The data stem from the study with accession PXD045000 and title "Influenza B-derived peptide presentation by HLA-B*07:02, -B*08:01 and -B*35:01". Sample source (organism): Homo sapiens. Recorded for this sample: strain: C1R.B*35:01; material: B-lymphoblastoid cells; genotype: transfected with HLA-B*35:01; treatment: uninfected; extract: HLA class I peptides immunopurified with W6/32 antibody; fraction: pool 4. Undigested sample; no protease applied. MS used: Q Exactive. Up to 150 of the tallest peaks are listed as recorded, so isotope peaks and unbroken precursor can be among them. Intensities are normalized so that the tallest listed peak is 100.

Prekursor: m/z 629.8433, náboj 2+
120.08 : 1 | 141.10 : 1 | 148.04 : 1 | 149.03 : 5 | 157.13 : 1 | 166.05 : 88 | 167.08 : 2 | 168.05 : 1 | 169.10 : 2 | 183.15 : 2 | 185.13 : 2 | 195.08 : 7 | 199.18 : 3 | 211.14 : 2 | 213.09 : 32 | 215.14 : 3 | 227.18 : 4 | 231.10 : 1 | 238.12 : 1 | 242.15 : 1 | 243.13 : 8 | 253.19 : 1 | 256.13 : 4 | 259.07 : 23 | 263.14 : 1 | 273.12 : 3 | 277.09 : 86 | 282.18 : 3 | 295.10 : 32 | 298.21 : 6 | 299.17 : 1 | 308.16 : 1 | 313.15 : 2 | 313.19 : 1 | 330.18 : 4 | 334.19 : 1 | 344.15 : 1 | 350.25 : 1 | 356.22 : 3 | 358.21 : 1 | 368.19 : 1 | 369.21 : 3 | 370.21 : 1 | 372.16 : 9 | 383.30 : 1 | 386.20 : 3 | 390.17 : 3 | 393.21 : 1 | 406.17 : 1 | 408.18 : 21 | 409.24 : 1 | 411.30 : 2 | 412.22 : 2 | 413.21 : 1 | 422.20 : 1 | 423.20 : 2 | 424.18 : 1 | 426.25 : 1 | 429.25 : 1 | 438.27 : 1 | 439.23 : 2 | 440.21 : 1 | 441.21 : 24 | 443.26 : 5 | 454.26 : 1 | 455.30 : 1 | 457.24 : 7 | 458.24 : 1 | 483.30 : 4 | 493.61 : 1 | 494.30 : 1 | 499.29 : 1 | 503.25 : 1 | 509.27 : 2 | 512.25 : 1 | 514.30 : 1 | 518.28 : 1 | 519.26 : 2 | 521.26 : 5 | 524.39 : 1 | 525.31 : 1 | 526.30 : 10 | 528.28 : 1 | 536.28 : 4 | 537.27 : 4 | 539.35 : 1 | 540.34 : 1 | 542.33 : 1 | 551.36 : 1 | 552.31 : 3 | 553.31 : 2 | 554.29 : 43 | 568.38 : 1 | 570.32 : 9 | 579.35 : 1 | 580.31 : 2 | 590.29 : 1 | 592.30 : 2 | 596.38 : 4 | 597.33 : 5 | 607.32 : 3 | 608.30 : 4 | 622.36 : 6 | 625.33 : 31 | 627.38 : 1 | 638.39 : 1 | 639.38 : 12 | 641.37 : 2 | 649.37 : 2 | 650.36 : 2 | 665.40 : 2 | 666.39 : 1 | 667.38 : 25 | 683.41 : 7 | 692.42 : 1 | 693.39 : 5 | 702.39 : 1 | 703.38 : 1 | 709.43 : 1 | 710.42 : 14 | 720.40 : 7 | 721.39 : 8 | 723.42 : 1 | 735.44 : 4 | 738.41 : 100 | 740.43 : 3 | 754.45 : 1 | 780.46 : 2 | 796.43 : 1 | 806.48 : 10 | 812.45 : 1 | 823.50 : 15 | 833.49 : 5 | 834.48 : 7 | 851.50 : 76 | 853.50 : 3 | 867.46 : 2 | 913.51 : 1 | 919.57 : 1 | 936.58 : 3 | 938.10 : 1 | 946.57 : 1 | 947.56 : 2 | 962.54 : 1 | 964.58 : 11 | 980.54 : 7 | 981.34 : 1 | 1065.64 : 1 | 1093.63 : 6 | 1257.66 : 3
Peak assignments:
| m/z | ion |
|---|---|
| 166.05 | y1+ +M(+15.99) |
| 295.10 | y2+ +E |
| 408.18 | y3+ +L |
| 521.26 | y4+ +L |
| 592.30 | y5+ +A |
| 211.14 | b2+ +LP |
| 282.18 | b3+ +A |
| 369.21 | b4+ +S |
| 554.29 | b6+ +GQ |
| 667.38 | b7+ +I |
| 738.41 | b8+ +A |
| 851.50 | b9+ +L |
| 964.58 | b10+ +L |
| 1093.63 | b11+ +E |
| 148.04 | y1-H2O+ |
| 231.10 | y2-CH4SO+ |
| 277.09 | y2-H2O+ |
| 390.17 | y3-H2O+ |
| 503.25 | y4-H2O+ |
| 536.28 | b6-H2O+ |
| 537.27 | b6-NH3+ |
| 649.37 | b7-H2O+ |
| 650.36 | b7-NH3+ |
| 720.40 | b8-H2O+ |
| 721.39 | b8-NH3+ |
| 833.49 | b9-H2O+ |
| 834.48 | b9-NH3+ |
| 946.57 | b10-H2O+ |
| 947.56 | b10-NH3+ |
| 183.15 | a2+ |
| 526.30 | a6+ |
| 639.38 | a7+ |
| 710.42 | a8+ |
| 823.50 | a9+ |
| 141.10 | PA-CO internal |
| 157.13 | IA-CO internal |
| 169.10 | PA internal |
| 185.13 | IA internal |
| 199.18 | LL-CO internal |
| 215.14 | LE-CO internal |
| 227.18 | LL internal |
| 238.12 | PAS-H2O internal |
| 242.15 | QI internal |
| 243.13 | LE internal |
| 256.13 | PAS internal |
| 273.12 | SGQ internal |
| 298.21 | IAL internal |
| 299.17 | GQI internal |
| 313.15 | PASG internal |
| 313.19 | QIA internal |
| 356.22 | LLE internal |
| 370.21 | GQIA internal |
| 386.20 | SGQI internal |
| 411.30 | IALL internal |
| 441.21 | PASGQ internal |
Proposed sequence: LPASGQIALLEM(+15.99)
Posterior probability: 0.99
Competing matches: nothing close
Monoisotopic mass: 1257.6639 Da; Mass error: +6.5 ppm; Share of listed intensity explained: 71%; Cleavages seen: 9 of 11; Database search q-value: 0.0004; From protein: Exosome complex component RRP41 (EXOSC4, Q9NPD3); Protein positions: 190-201; Protein's organism: Homo sapiens; Neutral mass: 1257.672 Da; Stretches of unproven order: L1-P2, G5-Q6